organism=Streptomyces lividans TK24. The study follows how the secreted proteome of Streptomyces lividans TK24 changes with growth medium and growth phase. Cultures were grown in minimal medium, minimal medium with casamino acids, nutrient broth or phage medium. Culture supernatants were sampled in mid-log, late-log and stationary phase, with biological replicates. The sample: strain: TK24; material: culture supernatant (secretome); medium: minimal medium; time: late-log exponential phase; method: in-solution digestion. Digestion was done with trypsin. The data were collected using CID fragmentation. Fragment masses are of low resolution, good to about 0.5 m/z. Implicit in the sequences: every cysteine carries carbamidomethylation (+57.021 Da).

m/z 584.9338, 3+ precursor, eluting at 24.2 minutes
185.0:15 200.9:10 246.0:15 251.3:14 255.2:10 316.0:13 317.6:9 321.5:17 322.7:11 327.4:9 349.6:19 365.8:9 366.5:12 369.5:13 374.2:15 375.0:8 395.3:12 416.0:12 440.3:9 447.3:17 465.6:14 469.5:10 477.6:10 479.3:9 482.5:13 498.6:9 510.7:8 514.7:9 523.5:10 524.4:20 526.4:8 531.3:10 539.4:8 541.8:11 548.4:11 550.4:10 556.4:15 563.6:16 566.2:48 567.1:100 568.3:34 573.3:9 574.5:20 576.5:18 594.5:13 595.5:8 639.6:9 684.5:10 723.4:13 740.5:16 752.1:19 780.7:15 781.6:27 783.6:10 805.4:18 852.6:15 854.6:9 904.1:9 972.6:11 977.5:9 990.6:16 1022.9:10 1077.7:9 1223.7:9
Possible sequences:
#1 SYPQEAENAAEM(ox)AVAR (secure, 99%)
Modifications: oxidation on M12 | Molecular formula: C72H113N21O28S | Theoretical neutral mass: 1751.7785 Da | Error: +0.6 ppm | Explained intensity: 16% | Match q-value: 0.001 | Protein: Solute-binding protein (SLIV_19965, A0ABM5R3P0) | Protein's organism: Streptomyces lividans | Precursor neutral mass: 1751.780 Da | Order taken from the database: S1-Y2, P3-Q4, E5-A6, N8-A9, E11-R16
Assignments: {"251.3": "b2", "531.3": "b10 2+", "539.4": "y10 2+", "566.2": "y11-H2O 2+ or y11-NH3 2+", "639.6": "y12 2+", "752.1": "y14 2+", "805.4": "b7", "990.6": "b9", "1077.7": "y10"}